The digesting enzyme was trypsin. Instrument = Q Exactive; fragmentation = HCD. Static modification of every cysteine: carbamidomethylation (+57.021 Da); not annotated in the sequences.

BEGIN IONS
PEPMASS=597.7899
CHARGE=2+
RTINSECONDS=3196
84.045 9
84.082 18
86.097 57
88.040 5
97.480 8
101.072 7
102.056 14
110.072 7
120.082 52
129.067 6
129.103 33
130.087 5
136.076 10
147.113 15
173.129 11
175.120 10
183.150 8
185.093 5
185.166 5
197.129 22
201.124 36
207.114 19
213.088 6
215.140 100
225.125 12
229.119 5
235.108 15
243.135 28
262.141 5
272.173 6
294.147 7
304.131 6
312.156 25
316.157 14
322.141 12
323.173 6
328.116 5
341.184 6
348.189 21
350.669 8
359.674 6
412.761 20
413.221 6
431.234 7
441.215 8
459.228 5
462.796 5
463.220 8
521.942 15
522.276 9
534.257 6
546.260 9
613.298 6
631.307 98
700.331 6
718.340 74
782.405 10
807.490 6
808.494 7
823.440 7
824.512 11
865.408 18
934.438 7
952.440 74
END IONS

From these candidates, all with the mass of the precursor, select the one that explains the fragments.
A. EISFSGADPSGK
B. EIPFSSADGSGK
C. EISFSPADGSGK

Answer: C, EISFSPADGSGK.

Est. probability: 0.99
Fragment annotation: [(215.140, "a2"), (631.307, "y7"), (718.340, "y8"), (952.440, "y10"), (86.097, "L/I immonium"), (120.082, "F immonium"), (201.124, "int IS"), (129.103, "y1-H2O"), (243.135, "b2"), (312.156, "b3-H2O"), (348.189, "y4"), (207.114, "int SF-CO"), (84.082, "K-NH3 immonium"), (865.408, "y9"), (235.108, "int SF"), (147.113, "y1"), (102.056, "a1"), (316.157, "y7++"), (225.125, "b2-H2O"), (322.141, "int SFS"), (173.129, "int IS-CO"), (546.260, "b5-H2O"), (84.045, "E-H2O immonium"), (463.220, "y5"), (350.669, "y8-H2O++"), (934.438, "y10-H2O"), (359.674, "y8++"), (700.331, "y8-H2O"), (534.257, "y6"), (613.298, "y7-H2O"), (304.131, "int SFS-H2O"), (459.228, "b4-H2O"), (130.087, "y1-NH3"), (185.093, "int SP"), (88.040, "D immonium")]